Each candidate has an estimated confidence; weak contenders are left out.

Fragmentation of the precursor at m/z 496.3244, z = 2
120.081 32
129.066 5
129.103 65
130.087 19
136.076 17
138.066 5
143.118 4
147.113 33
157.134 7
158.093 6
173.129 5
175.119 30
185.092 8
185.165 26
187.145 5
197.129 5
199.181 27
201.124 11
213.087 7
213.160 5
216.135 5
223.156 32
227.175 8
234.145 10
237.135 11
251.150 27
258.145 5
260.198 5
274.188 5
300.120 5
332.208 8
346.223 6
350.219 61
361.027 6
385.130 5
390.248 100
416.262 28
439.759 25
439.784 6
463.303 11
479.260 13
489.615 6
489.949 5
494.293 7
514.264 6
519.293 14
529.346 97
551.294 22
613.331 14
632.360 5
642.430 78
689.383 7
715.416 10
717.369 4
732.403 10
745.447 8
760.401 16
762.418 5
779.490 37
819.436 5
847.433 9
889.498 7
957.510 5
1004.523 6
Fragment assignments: 175.12 y1, 416.26 y4, 529.35 y5, 642.43 y6, 779.49 y7, 390.25 y7^2+, 439.78 y8^2+, 213.16 b2, 350.22 b3, 463.30 b4, 158.09 y1-NH3, 332.21 b3-H2O, 185.17 a2, 129.07 internal-GA, 199.18 internal-II-CO, 223.16 internal-HI-CO, 227.18 internal-II, 237.14 internal-VH, 251.15 internal-HI
Candidates, best first:
1) LVHIIGALR, 0.99
Modifications: none | Calculated monoisotopic mass: 990.6338 Da | Precursor error: +0.4 ppm | Bonds covered: 6 of 8 | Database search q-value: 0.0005 | Protein: Transmembrane protein 43 (TMEM43, Q9BTV4) | Species: Homo sapiens | Observed mass: 990.634 Da

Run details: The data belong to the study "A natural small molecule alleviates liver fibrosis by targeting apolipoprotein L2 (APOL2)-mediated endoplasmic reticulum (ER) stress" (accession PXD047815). Species of origin: Homo sapiens. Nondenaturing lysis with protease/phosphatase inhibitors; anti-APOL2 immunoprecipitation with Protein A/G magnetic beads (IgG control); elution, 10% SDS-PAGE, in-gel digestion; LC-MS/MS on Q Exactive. Conditions of this sample: strain: LX-2; material: cell lysate; treatment: TGF-β1. Digestion was done with trypsin. Instrument: Q Exactive; fragmentation: HCD.